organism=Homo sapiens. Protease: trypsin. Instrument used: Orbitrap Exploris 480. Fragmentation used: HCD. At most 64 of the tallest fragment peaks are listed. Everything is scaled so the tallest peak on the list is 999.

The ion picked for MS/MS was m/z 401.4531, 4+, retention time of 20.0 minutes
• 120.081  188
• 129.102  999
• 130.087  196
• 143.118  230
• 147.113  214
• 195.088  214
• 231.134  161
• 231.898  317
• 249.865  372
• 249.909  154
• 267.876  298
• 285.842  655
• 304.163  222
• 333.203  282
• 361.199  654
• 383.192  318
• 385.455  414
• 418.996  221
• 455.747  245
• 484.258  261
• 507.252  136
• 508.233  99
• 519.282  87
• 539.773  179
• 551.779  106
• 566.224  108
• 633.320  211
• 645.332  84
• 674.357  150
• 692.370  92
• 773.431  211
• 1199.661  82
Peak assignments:
y1 +K	147.113
y5	674.357
y6 +V	773.431
y7(2+) +H	455.747
y7(3+)	304.163
y8(2+) +G	484.258
b3 +RGF	361.199
b4 +M[+15.9949]	508.233
y1-H2O	129.102
y1-NH3	130.087
y9-NH3(2+)	539.773
a3	333.203
precursor-CH4SO(4+)	385.455
imm F	120.081
Candidates, best first:
- RGFM[+15.9949]QGHVNRQEK [99%]
Modified residues: oxidation on M4
Elemental formula: C66H107N25O20S
Calculated monoisotopic mass: 1601.7845 Da
Share of listed intensity explained: 53%
Cleavages seen: 7 of 12
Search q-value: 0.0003
Stretches of unproven order: R1-F3, N9-E12